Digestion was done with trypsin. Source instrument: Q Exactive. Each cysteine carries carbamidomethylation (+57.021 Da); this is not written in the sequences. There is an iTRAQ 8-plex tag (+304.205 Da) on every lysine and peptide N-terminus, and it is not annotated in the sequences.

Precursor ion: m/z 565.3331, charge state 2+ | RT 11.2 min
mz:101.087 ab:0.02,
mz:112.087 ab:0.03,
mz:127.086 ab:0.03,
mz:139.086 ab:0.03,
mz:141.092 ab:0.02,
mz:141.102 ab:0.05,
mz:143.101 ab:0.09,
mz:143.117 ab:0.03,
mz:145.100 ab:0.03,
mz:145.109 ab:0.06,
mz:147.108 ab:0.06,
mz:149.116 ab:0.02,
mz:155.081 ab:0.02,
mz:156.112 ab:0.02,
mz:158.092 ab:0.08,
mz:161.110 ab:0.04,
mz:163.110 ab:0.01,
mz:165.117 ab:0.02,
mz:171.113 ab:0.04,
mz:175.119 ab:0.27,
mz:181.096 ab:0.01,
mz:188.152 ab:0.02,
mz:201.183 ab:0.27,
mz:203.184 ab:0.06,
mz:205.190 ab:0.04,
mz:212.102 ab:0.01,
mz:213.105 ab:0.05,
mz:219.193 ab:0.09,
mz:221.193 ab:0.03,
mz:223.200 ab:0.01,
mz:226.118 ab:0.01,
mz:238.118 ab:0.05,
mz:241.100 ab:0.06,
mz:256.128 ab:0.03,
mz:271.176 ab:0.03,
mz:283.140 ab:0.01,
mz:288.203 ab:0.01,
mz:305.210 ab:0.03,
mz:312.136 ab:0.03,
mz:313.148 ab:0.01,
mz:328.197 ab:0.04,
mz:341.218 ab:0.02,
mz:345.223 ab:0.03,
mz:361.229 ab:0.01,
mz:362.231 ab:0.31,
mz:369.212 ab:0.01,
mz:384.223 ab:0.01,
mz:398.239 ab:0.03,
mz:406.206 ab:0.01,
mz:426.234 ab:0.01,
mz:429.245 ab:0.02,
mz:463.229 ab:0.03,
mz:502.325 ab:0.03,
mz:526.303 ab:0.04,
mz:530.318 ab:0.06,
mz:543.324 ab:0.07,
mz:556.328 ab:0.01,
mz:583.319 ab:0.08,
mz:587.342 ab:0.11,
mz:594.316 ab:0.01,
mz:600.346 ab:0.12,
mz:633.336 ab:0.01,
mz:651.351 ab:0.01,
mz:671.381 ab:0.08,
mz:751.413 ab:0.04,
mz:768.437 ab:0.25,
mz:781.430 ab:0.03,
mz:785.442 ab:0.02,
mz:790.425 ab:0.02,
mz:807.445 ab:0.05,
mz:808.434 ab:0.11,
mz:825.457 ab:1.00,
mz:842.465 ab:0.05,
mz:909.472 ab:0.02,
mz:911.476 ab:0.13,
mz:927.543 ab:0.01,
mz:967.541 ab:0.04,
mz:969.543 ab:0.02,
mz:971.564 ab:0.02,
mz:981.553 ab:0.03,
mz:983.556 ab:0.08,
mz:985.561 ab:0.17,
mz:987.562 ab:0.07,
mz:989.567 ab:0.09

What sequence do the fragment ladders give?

Charge 2+ and m/z 565.3331 put the neutral mass of the precursor at 1128.652 Da.

y ions, from the C-terminus, starting at water plus a proton (19.018):
y1 175.119: +156.101 = R
y2 288.203: +113.084 = L/I
y3 345.223: +57.020 = G
y5 543.324: +198.101 = a gap (could be P + T, in either order)
y6 600.346: +57.022 = G
y7 671.381: +71.035 = A
y8 768.437: +97.056 = P
Remaining mass between the last y ion and MH+: 361.22 = G with the terminal +304.21

Reading the b ions from the N-terminus, with a proton (1.007) as the start:
b1 362.231: +361.224 = G with the terminal +304.21
b3 530.318: +168.087 = a gap (could be A + P, in either order)
b4 587.342: +57.024 = G
b6 785.442: +198.100 = a gap (could be P + T, in either order)
b7 842.465: +57.023 = G
Subtracting water and the last b ion from MH+: 269.18 = a gap (could be L/I + R, in either order)

Partial sequence: GPAG[gap 198.100]GLR. Any L could be I.

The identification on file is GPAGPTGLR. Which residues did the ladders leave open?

- PT: calculated 198.100, observed 198.100
Calculated mass 1128.656 Da; observed 1128.652 Da.

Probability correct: 99%
Labelled peaks:
112.09,immonium R-NH3
158.09,y1-NH3+
175.12,y1+
226.12,internal PAG
238.12,internal GPT-H2O
256.13,internal GPT
271.18,y2-NH3+
288.20,y2+
305.21,whole tag
313.15,internal GPTG
328.20,y3-NH3+
345.22,y3+
362.23,b1+
369.21,internal PTGL
429.25,y4-NH3+
502.33,a3+
526.30,y5-NH3+
530.32,b3+
543.32,y5+
556.33,parent-H2O++
583.32,y6-NH3+
587.34,b4+
600.35,y6+
671.38,y7+
751.41,y8-NH3+
768.44,y8+
785.44,b6+
842.47,b7+